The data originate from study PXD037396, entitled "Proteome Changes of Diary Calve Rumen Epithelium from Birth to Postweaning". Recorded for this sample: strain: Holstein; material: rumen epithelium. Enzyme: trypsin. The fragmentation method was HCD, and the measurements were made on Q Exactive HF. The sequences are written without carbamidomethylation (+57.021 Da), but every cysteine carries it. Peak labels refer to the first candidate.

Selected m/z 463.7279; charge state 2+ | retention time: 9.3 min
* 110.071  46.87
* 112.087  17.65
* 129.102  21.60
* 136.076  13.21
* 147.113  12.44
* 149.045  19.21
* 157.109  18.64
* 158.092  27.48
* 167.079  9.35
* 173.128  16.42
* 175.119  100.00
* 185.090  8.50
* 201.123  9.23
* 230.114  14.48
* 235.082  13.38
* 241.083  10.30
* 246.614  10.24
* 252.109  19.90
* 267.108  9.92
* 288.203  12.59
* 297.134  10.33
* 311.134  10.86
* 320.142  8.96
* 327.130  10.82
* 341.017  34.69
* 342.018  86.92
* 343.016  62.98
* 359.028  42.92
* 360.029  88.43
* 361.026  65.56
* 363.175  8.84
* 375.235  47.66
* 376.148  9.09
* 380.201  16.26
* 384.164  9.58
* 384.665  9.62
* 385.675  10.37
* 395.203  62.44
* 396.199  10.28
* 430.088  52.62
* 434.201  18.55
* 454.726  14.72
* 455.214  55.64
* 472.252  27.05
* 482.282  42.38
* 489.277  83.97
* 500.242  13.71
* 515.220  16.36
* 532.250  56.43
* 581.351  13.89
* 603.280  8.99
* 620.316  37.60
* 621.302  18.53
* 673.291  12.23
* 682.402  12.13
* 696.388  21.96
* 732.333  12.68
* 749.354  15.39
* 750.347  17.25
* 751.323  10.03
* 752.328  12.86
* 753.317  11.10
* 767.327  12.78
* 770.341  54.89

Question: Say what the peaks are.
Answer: y1 +R (175.12) | y3 +YG (395.20) | y5 +YD (673.29) | y6 +P (770.34) | y6^2 (385.68) | b4 (532.25) | b6 +YG (752.33) | y1-H2O (157.11) | y1-NH3 (158.09) | y4-H2O^2 (246.61) | y6-NH3 (753.32) | b4-NH3 (515.22) | precursor-H2O^2 (454.73) | precursor-NH3^2 (455.21) | int. PYD (376.15) | imm R-NH3 (112.09) | imm Y (136.08)

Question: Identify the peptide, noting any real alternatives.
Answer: RPYDYGR - highly likely